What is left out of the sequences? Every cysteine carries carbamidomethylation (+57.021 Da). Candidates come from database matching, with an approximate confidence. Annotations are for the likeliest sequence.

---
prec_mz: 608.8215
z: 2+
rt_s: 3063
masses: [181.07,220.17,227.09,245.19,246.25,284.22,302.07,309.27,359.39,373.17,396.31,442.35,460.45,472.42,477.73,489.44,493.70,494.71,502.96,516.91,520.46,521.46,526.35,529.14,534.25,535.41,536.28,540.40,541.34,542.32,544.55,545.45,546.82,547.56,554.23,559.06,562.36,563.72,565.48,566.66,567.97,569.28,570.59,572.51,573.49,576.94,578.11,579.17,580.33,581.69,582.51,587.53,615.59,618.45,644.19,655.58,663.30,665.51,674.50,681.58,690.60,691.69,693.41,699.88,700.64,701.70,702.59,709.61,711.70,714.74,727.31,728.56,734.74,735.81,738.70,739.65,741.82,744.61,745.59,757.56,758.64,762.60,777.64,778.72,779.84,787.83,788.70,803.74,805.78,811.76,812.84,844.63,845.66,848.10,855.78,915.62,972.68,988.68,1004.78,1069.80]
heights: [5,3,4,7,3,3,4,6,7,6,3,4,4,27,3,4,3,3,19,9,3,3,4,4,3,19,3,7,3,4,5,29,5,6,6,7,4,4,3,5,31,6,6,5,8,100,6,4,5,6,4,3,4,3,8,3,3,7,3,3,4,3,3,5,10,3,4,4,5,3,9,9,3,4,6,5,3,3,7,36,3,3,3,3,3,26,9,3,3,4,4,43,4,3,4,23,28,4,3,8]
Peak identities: 245.19 b2, 246.25 y2, 284.22 b3-H2O, 359.39 y3, 442.35 b5-H2O, 472.42 y4, 535.41 y11^2+, 587.53 y5, 700.64 y6, 701.70 y6 13C, 727.31 b8-H2O, 757.56 y7, 758.64 y7 13C, 844.63 y8, 845.66 y8 13C, 915.62 y9, 972.68 y10, 1069.80 y11
Matches: {"M[Oxidation]PGASGLDLLAR": 0.99}
PTMs: oxidation on M1; Formula: C51H89N15O17S; Share of listed intensity explained: 30%; Backbone bonds with an ion: 10 of 11; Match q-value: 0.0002; Neutral mass: 1215.628 Da; Stretches of unproven order: A11-R12

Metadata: Digestion protease: trypsin. The fragment scans are low resolution (about ±0.5 m/z).